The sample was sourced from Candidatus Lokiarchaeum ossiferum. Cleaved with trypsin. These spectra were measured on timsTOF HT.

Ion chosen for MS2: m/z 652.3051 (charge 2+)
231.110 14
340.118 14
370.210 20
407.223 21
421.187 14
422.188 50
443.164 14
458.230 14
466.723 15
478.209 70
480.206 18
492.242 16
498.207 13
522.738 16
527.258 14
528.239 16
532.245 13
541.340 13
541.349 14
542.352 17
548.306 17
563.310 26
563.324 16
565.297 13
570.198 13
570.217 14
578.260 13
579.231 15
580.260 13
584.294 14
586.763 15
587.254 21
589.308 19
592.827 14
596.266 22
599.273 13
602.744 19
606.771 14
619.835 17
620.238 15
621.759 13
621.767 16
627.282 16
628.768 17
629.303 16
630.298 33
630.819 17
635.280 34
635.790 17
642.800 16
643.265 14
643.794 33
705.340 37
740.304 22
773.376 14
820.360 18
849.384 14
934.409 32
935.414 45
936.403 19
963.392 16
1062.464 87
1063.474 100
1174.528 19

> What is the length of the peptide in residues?
The peptide is 11 residues long.

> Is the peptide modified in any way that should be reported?
Yes, the peptide carries carbamidomethylation on C9.

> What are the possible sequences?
{"LQQNDNIGC[Carbamidomethyl]NK": "very strong"}

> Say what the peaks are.
b3 370.210 | y3 421.187 | y4 478.209 | y9-H2O^2 522.738 | y10-H2O^2 586.763 | y10-NH3^2 587.254 | b5 599.273 | precursor-NH3^2 643.794 | y6 705.340 | y7 820.360 | y8 934.409 | y9 1062.464 | y9 isotope 1063.474

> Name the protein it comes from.
Knr4/Smi1-like domain-containing protein (NEF87_004487, A0ABY6I0U5), residues 18 to 28.

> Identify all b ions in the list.
b3 and b5.